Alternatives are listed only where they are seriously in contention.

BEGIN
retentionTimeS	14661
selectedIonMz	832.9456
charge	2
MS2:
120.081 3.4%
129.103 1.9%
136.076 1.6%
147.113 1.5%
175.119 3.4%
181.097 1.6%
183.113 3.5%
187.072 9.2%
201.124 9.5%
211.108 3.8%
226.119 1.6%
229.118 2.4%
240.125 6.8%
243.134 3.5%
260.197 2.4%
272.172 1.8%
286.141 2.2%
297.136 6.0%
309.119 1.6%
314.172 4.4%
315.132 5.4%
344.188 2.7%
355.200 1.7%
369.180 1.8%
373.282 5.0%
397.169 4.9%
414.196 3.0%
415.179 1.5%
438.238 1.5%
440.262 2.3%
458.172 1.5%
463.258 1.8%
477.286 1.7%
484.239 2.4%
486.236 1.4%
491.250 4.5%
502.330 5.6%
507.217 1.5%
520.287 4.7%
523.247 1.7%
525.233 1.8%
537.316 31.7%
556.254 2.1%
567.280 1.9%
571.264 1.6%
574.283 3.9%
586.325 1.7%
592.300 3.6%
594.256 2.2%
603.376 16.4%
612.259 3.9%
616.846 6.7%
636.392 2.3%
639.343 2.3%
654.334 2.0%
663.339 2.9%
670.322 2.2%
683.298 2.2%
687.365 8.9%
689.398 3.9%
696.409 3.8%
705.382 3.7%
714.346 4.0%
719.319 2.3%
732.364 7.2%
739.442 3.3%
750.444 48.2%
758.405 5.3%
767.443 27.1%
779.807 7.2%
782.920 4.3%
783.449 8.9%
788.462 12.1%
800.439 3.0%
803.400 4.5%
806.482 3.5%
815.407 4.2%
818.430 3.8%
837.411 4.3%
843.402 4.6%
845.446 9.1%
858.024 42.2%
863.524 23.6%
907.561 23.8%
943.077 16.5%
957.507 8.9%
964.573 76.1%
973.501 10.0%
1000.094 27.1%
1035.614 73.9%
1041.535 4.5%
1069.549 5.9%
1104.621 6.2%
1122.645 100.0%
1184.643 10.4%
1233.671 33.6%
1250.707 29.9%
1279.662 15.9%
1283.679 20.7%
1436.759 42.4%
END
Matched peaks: y1 +K at 147.113 | y2 +L at 260.197 | y3 +L at 373.282 | y4 +E at 502.330 | y5 +T at 603.376 | y6 +F at 750.444 | y7 +I at 863.524 | y8 +T at 964.573 | y9 +A at 1035.614 | y10 +S at 1122.645 | y11 +Q at 1250.707 | y13 +GE at 1436.759 | b2 +EV at 229.118 | b3 +G at 286.141 | b4 +E at 415.179 | y1-18 at 129.103 | y10-18 at 1104.621 | y11-17 at 1233.671 | y11-18^2 at 616.846 | b2-18 at 211.108 | b4-18 at 397.169 | b5-18 at 525.233 | b6-18 at 612.259 | b7-18 at 683.298 | a2 at 201.124 | GE internal at 187.072 | EL internal at 243.134 | GEQ internal at 315.132 | TIFT internal at 463.258 | IFTE internal at 491.250 | immonium F at 120.081
Candidate peptides:
#1 EVGEQSATIFTELLK	near certain, 99%
Elemental formula: C74H121N17O26
Error: +5.9 ppm
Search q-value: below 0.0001
Source protein: HEAT repeat-containing protein (BN1205_106360, B6KR25)
Precursor neutral mass: 1663.877 Da
Residues whose order the peaks leave open: E1-V2

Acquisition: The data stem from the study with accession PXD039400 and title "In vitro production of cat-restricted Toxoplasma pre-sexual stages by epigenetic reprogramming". Species in the dataset: Homo sapiens and Toxoplasma gondii RH. The sample: strain: RH AP2XII-1 mAID / AP2XI-2 mAID; material: infected human foreskin fibroblast cells; genotype: AP2XII-1 and AP2XI-2 conditional double knockdown (auxin-inducible degron); treatment: indole-3-acetic acid (AP2 depletion); time: 48 h; medium: DMEM with 10% fetal bovine serum. Digestion protease: trypsin. MS used: Q Exactive HF.